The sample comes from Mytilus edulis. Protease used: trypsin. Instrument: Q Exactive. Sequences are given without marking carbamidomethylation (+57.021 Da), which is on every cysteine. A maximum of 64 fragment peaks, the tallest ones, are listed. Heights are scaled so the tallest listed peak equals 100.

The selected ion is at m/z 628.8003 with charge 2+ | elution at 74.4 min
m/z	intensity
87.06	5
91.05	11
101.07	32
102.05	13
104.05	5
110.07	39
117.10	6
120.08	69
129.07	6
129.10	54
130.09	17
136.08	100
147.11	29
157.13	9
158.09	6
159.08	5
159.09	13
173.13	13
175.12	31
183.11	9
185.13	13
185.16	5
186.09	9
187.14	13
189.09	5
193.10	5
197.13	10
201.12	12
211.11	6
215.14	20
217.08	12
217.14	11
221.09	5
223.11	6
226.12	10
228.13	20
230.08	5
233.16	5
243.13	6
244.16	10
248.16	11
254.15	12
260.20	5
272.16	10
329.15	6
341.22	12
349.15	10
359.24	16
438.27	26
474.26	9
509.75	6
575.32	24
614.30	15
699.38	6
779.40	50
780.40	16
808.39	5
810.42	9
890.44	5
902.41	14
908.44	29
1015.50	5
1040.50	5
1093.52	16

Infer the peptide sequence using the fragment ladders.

A neutral mass of 1255.586 Da follows from the precursor at m/z 628.8003 with charge 2+.

y series, C-terminal end first, starting from the mass of water plus a proton (19.018):
y1 175.12: +156.10 = R
y3 359.24: +184.12 = a gap that fits A + L/I (order open)
y4 474.26: +115.02 = D
y5 575.32: +101.06 = T
y7 779.40: +204.08 = a gap that fits F + G (order open)
y8 908.44: +129.04 = E
y10 1093.52: +185.08 = a gap that fits A + N, or G + Q (order open)
End of the y ladder to MH+: 163.07 = Y

From a start of one proton (1.007), the b ions read from the N-terminal end:
b2 221.09: +220.08 = a gap that fits G + Y (order open)
b3 349.15: +128.06 = Q

b 221.09 plus y 1093.52 differs from the neutral mass plus two protons by 57.01 = G

What the steps support is YGQE(204.08 Da)TD(184.12 Da)R; they leave the rest open.

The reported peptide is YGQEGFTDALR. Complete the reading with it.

GF accounts for the 204.08 gap (calc. 204.090).
AL accounts for the 184.12 gap (calc. 184.121).
The peptide's calculated mass is 1255.583 Da.

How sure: near certain, 99%
Matched peaks: 101.07 is Q immonium | 102.05 is E immonium | 120.08 is F immonium | 136.08 is Y immonium | 158.09 is y1-NH3 | 175.12 is y1 | 193.10 is a2 | 221.09 is b2 | 349.15 is b3 | 359.24 is y3 | 474.26 is y4 | 509.75 is y9-H2O²⁺ | 575.32 is y5 | 779.40 is y7 | 890.44 is y8-H2O | 908.44 is y8 | 1093.52 is y10